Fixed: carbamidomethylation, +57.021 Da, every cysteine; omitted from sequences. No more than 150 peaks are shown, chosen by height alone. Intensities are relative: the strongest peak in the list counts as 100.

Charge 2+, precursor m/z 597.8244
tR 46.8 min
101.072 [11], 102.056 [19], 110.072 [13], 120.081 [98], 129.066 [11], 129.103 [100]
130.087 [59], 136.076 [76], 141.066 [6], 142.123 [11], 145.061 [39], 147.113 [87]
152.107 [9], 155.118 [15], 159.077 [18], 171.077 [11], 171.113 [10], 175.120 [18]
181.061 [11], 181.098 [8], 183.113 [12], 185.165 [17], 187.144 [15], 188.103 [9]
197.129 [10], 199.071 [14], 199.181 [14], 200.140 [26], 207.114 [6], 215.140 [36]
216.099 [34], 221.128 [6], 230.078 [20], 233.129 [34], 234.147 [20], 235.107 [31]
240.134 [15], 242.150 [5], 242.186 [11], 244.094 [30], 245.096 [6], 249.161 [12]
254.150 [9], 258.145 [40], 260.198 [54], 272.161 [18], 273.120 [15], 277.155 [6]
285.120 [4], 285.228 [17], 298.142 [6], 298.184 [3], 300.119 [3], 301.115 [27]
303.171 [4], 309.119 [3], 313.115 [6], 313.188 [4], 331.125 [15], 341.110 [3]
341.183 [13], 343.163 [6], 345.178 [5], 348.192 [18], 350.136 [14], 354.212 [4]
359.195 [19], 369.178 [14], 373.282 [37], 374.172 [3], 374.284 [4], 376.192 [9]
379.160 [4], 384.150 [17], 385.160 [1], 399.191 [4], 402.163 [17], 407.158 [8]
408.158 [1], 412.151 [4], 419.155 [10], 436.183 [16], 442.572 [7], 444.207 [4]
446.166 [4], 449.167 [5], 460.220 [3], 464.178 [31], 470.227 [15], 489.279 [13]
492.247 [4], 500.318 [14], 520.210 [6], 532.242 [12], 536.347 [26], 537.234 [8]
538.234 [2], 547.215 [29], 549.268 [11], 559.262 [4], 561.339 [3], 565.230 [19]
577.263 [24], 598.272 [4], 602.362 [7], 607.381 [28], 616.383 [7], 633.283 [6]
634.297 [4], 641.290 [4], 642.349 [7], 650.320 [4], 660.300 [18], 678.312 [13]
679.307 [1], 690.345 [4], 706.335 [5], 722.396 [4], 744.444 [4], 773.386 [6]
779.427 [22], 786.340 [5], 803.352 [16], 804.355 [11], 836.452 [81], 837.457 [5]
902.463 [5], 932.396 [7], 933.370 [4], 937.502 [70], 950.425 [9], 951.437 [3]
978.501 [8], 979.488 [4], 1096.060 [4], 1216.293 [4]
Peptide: SGLTGGDAYLLK [almost certain, 99%]
PTMs: none | Chemical formula: C53H87N13O18 | Calculated monoisotopic mass: 1193.6292 Da | Error: +4.2 ppm | Explained intensity: 46% | Bonds covered: 9 of 11 | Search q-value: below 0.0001 | Measured neutral mass: 1193.634 Da | Order taken from the database: S1-G2, G6-D7
Annotation: y1-H2O (129.103), y1 (147.113), y8 (836.452), imm. Y (136.076), y9 (937.502), y1-NH3 (130.087), y2 (260.198), b3 (258.145), b2 (145.061), y3 (373.282), int GDA (244.094), y5 (607.381), int GGDA (301.115), y4 (536.347), y7 (779.427), int GGD (230.078), b4 (359.195), int AYL (348.192), int GLT (272.161), b3-H2O (240.134), int TGGD (331.125), int DAY (350.136), b4-H2O (341.183), y2-H2O (242.186), int GLT-H2O (254.150), int GDAY (407.158), int GDA isotope (245.096), y8 isotope (837.457), b8-H2O (641.290), y3 isotope (374.284), int GDAY isotope (408.158)
Apparently also in the isolation window: NTGGFDIIGSGR/2 at m/z 597.30, with y1 (175.120), b2 (216.099), b3 (273.120), y4 (376.192), y5 (489.279), y6 (602.362), y10 (978.501)

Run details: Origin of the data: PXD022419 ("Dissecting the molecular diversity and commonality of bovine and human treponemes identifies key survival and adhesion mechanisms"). Experimental condition: material: cell pellet. Proteins were digested with trypsin. The mass spectrometer used for acquisition was Q Exactive.